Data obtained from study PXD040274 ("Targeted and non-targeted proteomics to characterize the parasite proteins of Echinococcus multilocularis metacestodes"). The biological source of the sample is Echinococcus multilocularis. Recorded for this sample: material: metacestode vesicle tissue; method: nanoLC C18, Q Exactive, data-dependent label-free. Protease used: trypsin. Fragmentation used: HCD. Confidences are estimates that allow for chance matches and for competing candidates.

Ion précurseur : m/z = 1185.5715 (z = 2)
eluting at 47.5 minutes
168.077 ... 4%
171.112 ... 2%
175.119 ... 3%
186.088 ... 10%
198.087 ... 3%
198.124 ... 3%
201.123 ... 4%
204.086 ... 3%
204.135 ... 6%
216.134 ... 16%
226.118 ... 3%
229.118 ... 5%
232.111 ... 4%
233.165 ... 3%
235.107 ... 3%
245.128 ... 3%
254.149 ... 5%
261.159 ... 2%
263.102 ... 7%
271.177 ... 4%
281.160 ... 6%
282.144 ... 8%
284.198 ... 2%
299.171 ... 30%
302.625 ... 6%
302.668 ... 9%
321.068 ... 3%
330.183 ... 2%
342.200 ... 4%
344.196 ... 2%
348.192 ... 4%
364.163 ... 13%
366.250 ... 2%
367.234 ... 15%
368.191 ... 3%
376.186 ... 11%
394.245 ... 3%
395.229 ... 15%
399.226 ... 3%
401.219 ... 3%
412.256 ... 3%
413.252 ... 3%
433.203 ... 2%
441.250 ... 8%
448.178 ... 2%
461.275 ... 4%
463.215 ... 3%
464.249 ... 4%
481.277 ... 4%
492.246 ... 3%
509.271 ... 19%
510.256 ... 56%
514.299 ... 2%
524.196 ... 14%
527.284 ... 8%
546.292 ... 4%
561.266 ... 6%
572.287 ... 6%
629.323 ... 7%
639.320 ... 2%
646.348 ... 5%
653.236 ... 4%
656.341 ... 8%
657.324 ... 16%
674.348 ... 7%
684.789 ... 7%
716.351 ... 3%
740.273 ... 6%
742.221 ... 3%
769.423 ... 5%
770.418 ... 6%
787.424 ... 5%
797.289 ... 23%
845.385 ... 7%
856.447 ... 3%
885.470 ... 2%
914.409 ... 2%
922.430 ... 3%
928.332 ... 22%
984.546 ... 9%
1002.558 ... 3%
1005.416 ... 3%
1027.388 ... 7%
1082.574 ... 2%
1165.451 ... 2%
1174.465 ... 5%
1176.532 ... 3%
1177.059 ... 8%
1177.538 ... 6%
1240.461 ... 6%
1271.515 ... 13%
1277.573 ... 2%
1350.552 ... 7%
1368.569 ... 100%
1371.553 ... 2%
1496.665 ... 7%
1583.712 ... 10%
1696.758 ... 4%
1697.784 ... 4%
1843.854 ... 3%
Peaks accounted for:
| m/z | ion |
|---|---|
| 204.135 | y_2 +GK |
| 364.163 | y_3 +C[+57.0215] |
| 524.196 | y_4 +C[+57.0215] |
| 653.236 | y_5 +E |
| 740.273 | y_6 +S |
| 797.289 | y_7 +G |
| 928.332 | y_8 +M |
| 1027.388 | y_9 +V |
| 1174.465 | y_10 +F |
| 1271.515 | y_11 +P |
| 1368.569 | y_12 +P |
| 684.789 | y_12++ |
| 1496.665 | y_13 +K |
| 1583.712 | y_14 +S |
| 1696.758 | y_15 +L |
| 1843.854 | y_16 +F |
| 922.430 | y_16++ |
| 186.088 | b_2 +QG |
| 299.171 | b_3 +L |
| 412.256 | b_4 +L |
| 527.284 | b_5 +D |
| 674.348 | b_6 +F |
| 787.424 | b_7 +L |
| 1002.558 | b_9 +SK |
| 1350.552 | y_12-H2O |
| 168.077 | b_2-H2O |
| 281.160 | b_3-H2O |
| 282.144 | b_3-NH3 |
| 394.245 | b_4-H2O |
| 395.229 | b_4-NH3 |
| 509.271 | b_5-H2O |
| 510.256 | b_5-NH3 |
| 656.341 | b_6-H2O |
| 657.324 | b_6-NH3 |
| 769.423 | b_7-H2O |
| 770.418 | b_7-NH3 |
| 856.447 | b_8-H2O |
| 984.546 | b_9-H2O |
| 1082.574 | b_10-NH3 |
| 271.177 | a_3 |
| 1177.059 | parent-NH3++ |
| 171.112 | internal GL |
| 198.124 | internal SK-H2O |
| 201.123 | internal LS |
| 216.134 | internal SK |
| 229.118 | internal LD |
| 233.165 | internal FL-CO |
| 235.107 | internal DF-CO |
| 245.128 | internal PF |
| 261.159 | internal FL |
| 263.102 | internal DF |
| 284.198 | internal GLL |
| 321.068 | internal C[+57.0215]C[+57.0215] |
| 330.183 | internal FLS-H2O |
| 342.200 | internal LLD |
| 344.196 | internal PFV |
| 348.192 | internal FLS |
| 376.186 | internal LDF |
| 399.226 | internal GLLD |
| 441.250 | internal PPFV |
| 463.215 | internal DFLS |
| 572.287 | internal PPFVM |
Proposed sequence: QGLLDFLSKPPFVMGSEC[+57.0215]C[+57.0215]GK (99%)
Mass error: +2.8 ppm
Matched intensity: 80%
Backbone bonds with an ion: 18 of 20
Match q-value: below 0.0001
Source protein: Synaptic vesicle membrane protein VAT 1 (EmuJ_000935200, A0A068YH49)
Measured neutral mass: 2369.128 Da
Residues whose order the peaks leave open: Q1-G2, G20-K21